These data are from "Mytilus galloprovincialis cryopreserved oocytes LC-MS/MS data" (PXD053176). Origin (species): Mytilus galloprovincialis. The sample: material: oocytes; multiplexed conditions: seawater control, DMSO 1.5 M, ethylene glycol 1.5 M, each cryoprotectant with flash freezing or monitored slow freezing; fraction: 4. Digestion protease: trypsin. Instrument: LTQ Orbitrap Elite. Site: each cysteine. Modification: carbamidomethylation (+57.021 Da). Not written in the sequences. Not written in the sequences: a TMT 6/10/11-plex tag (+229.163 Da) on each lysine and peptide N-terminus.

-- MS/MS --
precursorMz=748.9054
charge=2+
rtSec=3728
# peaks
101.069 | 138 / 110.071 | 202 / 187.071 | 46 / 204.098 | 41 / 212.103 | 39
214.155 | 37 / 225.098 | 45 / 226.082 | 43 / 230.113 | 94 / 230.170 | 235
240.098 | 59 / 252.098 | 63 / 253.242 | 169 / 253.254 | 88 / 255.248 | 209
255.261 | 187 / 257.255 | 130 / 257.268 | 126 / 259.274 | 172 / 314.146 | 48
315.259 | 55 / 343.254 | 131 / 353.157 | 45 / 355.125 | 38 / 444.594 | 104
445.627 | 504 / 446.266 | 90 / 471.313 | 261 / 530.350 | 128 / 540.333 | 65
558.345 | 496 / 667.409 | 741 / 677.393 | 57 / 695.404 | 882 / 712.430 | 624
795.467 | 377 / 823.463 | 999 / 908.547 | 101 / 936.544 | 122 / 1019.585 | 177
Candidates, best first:
  LQSHQITQQNA 99%
PTMs: only the fixed ones
Precursor mass error: +1.1 ppm
Matched intensity: 66%
Backbone bonds with an ion: 7 of 10
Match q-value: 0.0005
Protein match: Small subunit ribosomal protein S22 (MGAL_10B065374, A0A8B6G750)
Protein's organism: Mytilus galloprovincialis
Neutral mass: 1495.796 Da
What each peak is: y(2) at 204.098; b(1) at 343.254; b(2) at 471.313; b(3) at 558.345; b(4) at 695.404; b(5) at 823.463; b(6) at 936.544; y(2)-NH3 at 187.071; y(3)-H2O at 314.146; b(3)-H2O at 540.333; b(4)-H2O at 677.393; b(7)-H2O at 1019.585; a(1) at 315.259; a(3) at 530.350; a(4) at 667.409; a(5) at 795.467; a(6) at 908.547; internal TQ-H2O at 212.103; internal SH at 225.098; internal TQ at 230.113; internal QSH at 353.157; H immonium at 110.071; whole tag at 230.170